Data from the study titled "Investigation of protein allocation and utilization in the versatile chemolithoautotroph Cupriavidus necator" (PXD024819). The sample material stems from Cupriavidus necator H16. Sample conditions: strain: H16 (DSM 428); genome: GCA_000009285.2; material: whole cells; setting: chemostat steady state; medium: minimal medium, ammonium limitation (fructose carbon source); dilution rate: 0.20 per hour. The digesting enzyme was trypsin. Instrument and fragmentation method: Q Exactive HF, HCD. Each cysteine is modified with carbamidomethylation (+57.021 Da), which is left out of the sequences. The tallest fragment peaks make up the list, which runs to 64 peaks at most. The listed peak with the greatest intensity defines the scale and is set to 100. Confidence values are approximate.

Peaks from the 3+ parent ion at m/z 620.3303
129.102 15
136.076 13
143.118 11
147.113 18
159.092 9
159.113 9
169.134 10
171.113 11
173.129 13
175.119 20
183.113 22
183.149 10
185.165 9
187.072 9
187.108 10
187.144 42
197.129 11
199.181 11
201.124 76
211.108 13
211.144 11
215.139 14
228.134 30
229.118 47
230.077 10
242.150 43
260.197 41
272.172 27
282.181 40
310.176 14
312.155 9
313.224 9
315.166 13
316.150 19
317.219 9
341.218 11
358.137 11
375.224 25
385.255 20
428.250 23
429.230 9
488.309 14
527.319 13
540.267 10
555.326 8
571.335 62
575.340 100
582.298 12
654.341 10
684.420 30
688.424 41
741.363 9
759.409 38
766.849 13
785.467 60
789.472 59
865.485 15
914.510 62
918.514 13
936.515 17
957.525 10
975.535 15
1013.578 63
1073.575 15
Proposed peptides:
  LSVQVGANDGETISIDLK	99%
Modified residues: none; Explained intensity: 42%; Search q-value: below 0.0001; Source protein: Flagellin (fliC, Q0JYN2); Neutral mass: 1857.969 Da
Ions assigned:
129.10	y1-H2O
147.11	y1
173.13	a2
183.11	b2-H2O
201.12	b2
228.13	int(VGA)
260.20	y2
282.18	b3-H2O
315.17	int(SVQ)
316.15	int(SID)
358.14	int(GAND)
375.22	y3
428.25	b4
488.31	y4
527.32	b5
575.34	y5
688.42	y6
789.47	y7
918.51	y8
957.53	y9-H2O
975.54	y9